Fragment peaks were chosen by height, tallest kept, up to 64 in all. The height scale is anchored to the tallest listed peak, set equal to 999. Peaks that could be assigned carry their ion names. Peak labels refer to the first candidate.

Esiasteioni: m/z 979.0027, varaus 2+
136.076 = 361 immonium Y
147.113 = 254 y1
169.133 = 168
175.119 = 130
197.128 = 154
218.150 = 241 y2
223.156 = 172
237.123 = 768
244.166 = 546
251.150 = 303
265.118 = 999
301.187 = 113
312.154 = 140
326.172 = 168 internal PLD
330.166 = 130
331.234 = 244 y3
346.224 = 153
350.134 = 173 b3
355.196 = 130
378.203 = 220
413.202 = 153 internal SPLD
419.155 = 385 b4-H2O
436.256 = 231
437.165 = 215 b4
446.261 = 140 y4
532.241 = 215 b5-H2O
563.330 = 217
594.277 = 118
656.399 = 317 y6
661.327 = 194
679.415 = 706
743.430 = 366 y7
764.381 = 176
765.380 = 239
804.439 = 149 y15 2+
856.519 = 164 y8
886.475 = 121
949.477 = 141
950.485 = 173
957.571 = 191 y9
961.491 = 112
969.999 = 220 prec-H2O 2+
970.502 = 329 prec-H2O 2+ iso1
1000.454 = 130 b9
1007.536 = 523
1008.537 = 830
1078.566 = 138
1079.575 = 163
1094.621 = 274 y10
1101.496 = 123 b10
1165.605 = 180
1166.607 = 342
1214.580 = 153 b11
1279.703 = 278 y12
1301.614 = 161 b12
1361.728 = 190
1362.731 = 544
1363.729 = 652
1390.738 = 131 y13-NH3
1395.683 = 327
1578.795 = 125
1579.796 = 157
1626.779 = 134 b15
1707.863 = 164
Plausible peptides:
- DAYSIQGQHTISPLDLAK 0.99
Mods: none | Molecular formula: C86H137N23O29 | Theoretical neutral mass: 1955.9953 Da | Explained intensity: 34% | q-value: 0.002 | Protein match: Poly(rC)-binding protein 1 (Pcbp1, P60335) | Protein positions: 220-237 | Protein's organism: Mus musculus

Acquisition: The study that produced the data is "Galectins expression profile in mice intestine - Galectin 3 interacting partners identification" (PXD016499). The biological material was derived from Mus musculus. Digestion: trypsin. Precursor fragmentation: HCD.